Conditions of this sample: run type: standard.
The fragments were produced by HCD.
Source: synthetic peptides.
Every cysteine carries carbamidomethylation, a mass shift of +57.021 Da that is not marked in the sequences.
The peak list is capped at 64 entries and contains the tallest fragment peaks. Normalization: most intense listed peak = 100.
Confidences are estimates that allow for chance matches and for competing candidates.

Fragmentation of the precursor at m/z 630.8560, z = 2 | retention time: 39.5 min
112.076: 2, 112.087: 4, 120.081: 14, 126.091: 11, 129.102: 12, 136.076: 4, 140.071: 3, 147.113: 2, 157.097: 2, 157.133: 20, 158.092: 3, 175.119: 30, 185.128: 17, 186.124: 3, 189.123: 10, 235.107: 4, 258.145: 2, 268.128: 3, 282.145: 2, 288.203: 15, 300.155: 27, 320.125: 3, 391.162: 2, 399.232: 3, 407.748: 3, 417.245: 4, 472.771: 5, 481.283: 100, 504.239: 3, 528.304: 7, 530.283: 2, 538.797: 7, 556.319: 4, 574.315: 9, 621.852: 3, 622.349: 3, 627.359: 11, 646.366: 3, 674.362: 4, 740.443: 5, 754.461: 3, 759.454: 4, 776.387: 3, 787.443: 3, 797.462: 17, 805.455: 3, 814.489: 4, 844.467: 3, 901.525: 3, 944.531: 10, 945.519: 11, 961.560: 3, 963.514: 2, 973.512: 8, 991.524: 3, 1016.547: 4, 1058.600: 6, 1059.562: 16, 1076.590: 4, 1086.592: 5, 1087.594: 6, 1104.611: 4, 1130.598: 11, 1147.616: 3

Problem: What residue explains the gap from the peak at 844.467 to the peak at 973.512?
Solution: A difference of 129.045 is observed; it matches glutamate (E), residue mass 129.043.

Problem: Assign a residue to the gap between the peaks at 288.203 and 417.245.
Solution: A difference of 129.042 is observed; it matches glutamate (E), residue mass 129.043.

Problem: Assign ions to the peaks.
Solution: y1 = 175.12, y2 = 288.20, y3 = 417.25, y7 = 814.49, y7 2+ = 407.75, y8 = 961.56, y8 2+ = 481.28, y9 = 1076.59, y9 2+ = 538.80, y10 = 1147.62, y10 2+ = 574.32, b2 = 185.13, b3 = 300.16, b8 = 844.47, b9 = 973.51, b10 = 1086.59, y1-NH3 = 158.09, y3-H2O = 399.23, y4-NH3 = 556.32, y5-NH3 = 627.36, y6-NH3 = 740.44, y7-NH3 = 797.46, y8-NH3 = 944.53, y8-NH3 2+ = 472.77, y9-NH3 = 1059.56, y9-NH3 2+ = 530.28, y10-NH3 = 1130.60, b3-H2O = 282.15, a2 = 157.13, a9 = 945.52, a10 = 1058.60, parent-H2O 2+ = 621.85, parent-NH3 2+ = 622.35, internal DFG = 320.13, internal ADFG = 391.16, R-NH3 immonium = 112.09, F immonium = 120.08, b10 M+1 = 1087.59

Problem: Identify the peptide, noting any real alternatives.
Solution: IADFGLARELR
How sure: 99%

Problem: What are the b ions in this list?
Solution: b2, b3, b8, b9 and b10.

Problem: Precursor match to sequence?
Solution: Calc. m/z 630.8566, error -0.9 ppm.

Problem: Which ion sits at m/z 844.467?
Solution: m/z 844.467 = b8; the first 8 residues (IADFGLAR), charge 1+.

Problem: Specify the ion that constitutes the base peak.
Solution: Peak m/z 481.283 -> y8 2+: the last 8 residues (FGLARELR), charge 2+.